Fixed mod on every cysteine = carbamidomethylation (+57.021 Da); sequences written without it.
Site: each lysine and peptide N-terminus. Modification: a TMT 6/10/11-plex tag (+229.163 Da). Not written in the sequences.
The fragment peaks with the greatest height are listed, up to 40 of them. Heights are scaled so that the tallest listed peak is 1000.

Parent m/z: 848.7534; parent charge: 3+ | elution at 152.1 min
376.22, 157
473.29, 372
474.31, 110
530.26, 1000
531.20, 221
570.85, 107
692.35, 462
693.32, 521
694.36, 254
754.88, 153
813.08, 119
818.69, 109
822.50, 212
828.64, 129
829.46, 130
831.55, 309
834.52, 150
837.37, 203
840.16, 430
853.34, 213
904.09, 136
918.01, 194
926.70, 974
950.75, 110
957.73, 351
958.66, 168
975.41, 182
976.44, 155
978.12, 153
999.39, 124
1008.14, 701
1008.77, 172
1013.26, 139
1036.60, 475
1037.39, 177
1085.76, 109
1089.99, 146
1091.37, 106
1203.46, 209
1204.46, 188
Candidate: EFGEPWDLNSGDGAFYGPK [99%]
Elemental formula: C112[13C]8H168N24[15N]2O35 | Backbone bonds with an ion: 9 of 18 | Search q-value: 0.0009 | Species: Homo sapiens | Observed mass: 2543.238 Da
Peak assignments:
376.22	y1
473.29	y2
474.31	y2+i
530.26	y3
531.20	y3+i
570.85	y9^2
692.35	b4
693.32	y4
694.36	y4+i
822.50	y5-H2O
853.34	b14^2
926.70	b15^2 or y15^2
975.41	b6
1008.14	b16^2
1036.60	b17^2
1203.46	b8
1204.46	b8+i

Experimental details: Species sampled: Homo sapiens. The protease here was trypsin. MS/MS on Orbitrap Fusion, fragmentation by CID. Expect fragment mass errors of up to 0.5 m/z.